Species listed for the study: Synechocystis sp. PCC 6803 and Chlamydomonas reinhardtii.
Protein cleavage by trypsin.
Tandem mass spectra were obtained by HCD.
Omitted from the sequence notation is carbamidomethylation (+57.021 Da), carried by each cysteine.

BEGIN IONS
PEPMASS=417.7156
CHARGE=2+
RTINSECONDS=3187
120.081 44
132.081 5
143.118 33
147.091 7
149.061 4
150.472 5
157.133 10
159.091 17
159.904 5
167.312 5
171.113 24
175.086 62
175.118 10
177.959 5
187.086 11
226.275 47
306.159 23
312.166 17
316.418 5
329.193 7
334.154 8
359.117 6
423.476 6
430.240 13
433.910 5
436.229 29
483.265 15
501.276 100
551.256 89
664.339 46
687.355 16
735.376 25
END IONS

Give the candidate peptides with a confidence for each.
FWATPGR (99%)

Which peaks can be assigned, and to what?
imm(F) 120.081; imm(W) 159.091; y1 175.118; a2 306.159; y3-NH3 312.166; y3 329.193; b2 334.154; y4 430.240; y5-H2O 483.265; y5 501.276; y6 687.355

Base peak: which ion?
m/z 501.276: y5, the last 5 residues (ATPGR), charge 1+.

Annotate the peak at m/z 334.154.
Assignment for m/z 334.154: b2, i.e. the first 2 residues (FW), charge 1+.